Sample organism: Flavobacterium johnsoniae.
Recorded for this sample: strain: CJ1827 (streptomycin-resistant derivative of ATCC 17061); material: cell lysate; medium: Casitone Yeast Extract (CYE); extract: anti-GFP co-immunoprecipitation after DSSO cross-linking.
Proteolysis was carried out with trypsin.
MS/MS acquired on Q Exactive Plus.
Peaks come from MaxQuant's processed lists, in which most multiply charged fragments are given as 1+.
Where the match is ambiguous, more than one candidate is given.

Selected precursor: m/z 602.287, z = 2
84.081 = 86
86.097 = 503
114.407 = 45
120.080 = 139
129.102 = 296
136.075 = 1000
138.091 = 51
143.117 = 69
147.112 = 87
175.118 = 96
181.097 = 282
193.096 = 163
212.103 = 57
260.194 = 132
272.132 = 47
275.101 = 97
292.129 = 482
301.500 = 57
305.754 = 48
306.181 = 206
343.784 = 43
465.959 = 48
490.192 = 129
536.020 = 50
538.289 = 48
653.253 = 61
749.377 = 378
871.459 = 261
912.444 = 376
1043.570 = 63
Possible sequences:
1) YQYPNYDIK (prob. 0.99)
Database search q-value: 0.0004
Fragment annotation: 147.112 is y1 +K | 260.194 is y2 +I | 538.289 is y4 +YD | 749.377 is y6 +PN | 912.444 is y7 +Y | 292.129 is b2 +YQ | 129.102 is y1-H2O | 275.101 is b2-NH3 | 212.103 is int PN | 490.192 is int PNYD | 84.081 is immonium K-NH3 | 86.097 is immonium L/I | 136.075 is immonium Y